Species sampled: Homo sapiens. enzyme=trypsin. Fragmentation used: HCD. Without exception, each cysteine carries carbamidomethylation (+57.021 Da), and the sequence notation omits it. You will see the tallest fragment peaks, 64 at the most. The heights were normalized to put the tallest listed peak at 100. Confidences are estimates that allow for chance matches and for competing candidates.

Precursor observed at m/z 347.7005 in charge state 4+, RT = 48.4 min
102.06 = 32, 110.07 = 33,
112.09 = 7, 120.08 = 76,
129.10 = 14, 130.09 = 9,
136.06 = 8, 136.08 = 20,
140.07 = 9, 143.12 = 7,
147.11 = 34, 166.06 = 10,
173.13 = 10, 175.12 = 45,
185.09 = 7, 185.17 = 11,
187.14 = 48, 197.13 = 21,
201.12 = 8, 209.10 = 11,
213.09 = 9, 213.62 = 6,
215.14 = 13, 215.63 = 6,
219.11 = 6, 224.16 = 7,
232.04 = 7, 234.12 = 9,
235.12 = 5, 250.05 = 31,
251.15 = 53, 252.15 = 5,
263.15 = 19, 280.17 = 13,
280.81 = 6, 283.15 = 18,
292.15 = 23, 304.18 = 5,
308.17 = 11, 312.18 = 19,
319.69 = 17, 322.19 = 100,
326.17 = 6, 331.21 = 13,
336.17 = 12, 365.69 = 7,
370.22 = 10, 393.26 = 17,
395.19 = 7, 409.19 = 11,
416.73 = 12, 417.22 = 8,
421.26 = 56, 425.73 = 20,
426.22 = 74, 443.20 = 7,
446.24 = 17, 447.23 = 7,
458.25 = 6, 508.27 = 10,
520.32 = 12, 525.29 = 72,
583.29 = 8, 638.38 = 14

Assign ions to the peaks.
y1 175.12
y2 312.18
y3 426.22
y3^2+ 213.62
y4 525.29
y4^2+ 263.15
y5 638.38
y5^2+ 319.69
y6^2+ 370.22
b2 251.15
b3 322.19
b4 421.26
b5 520.32
y3-17 409.19
y4-17 508.27
y7-18^2+ 425.73
b3-18 304.18
a4 393.26
internal TL-28 187.14
internal HA 209.10
internal TL 215.14
imm. E 102.06
imm. H 110.07
imm. R-17 112.09

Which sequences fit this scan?
LHAVVETLVNHR (confidence 0.99)

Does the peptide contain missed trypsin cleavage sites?
No missed sites.

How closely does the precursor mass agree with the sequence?
Expected m/z 347.7006; deviation -0.2 ppm.

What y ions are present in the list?
y1, y2, y3, y4, y5 and y6.